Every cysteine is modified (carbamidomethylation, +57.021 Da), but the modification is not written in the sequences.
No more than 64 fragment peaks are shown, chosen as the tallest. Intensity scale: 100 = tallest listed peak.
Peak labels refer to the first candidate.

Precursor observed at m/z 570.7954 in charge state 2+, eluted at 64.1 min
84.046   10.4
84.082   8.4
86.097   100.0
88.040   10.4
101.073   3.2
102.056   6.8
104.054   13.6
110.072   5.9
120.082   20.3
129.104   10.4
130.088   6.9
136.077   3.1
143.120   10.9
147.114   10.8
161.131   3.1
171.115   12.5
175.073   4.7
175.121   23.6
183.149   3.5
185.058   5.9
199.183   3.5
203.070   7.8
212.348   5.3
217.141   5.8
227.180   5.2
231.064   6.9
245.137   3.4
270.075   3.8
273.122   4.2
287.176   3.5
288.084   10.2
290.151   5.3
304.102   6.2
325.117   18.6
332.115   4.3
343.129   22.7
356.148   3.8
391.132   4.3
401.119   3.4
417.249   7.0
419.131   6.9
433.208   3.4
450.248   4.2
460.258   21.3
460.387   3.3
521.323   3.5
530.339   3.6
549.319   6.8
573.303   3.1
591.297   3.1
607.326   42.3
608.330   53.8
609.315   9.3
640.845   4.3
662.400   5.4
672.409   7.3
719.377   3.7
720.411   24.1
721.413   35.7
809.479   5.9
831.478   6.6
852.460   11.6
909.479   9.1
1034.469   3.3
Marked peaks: 84.046 imm(E-H2O) | 86.097 imm(L/I) | 88.040 imm(D) | 101.073 imm(Q) | 102.056 imm(E) | 120.082 imm(F) | 175.073 a2+ | 175.121 y1+ | 185.058 b2-H2O+ | 203.070 b2+ | 332.115 b3+ | 450.248 y3+ | 549.319 y4+ | 662.400 y5+ | 809.479 y6+
Ranked matches:
- SDEFLVQFR | 0.85
Modified residues: none | Error: +13.2 ppm | Matched intensity: 32% | Bond coverage: 6 of 8 | Protein match: Unconventional myosin-Ib (MYO1B, O43795) | Neutral mass: 1139.576 Da | Termini: one end was not made by the enzyme

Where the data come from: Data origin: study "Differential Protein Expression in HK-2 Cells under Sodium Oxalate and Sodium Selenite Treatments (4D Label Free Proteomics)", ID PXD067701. This sample is of Homo sapiens origin. Sample conditions: strain: HK-2; material: cells. Peptides were generated by digestion with trypsin. The measurements used Q Exactive as the mass spectrometer and HCD for fragmentation.